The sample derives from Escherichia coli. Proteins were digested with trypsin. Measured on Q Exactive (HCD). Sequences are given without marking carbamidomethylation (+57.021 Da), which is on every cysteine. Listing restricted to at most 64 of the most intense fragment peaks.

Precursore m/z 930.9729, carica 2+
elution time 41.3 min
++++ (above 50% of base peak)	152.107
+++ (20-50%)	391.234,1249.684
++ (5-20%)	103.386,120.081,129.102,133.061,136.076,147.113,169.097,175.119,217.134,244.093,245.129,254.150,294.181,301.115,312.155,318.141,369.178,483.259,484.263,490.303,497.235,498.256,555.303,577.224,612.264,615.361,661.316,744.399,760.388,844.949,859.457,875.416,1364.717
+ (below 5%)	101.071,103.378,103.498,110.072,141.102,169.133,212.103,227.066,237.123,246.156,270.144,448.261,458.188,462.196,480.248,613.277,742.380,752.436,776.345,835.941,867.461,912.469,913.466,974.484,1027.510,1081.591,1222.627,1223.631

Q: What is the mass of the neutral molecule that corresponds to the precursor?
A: 1859.931 Da, i.e. (m/z − 1.00728) × 2.

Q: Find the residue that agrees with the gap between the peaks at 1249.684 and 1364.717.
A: The spacing of 115.033 matches aspartate (D), whose residue mass is 115.027.

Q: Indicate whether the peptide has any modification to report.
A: Yes, the following: crotonylation on K4.

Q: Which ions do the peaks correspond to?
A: 147.113 y1, 294.181 y2, 391.234 y3, 490.303 y4, 752.436 y6, 867.461 y7, 1081.591 y9, 1249.684 y11, 1364.717 y12, 244.093 b2, 301.115 b3, 497.235 b4, 612.264 b5, 129.102 y1-H2O, 227.066 b2-NH3, 270.144 int. PAT, 369.178 int. GK(+68.03)D, 480.248 int. K(+68.03)DPA, 498.256 int. PATLD, 661.316 int. PATLDY, 101.071 Q immonium, 120.081 F immonium, 136.076 Y immonium

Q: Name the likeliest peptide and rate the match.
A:
#1 DQGK(+68.03)DPATLDYVVPFK	secure, 99%

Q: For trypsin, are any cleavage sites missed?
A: Zero missed sites.

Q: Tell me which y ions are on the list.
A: y1, y2, y3, y4, y6, y7, y9, y11 and y12.

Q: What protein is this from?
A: Glucose-6-phosphate isomerase (pgi, P0A6T2), residues 446 to 461.

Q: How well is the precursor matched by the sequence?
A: The mass error is +0.4 ppm, as the calculated m/z is 930.9725.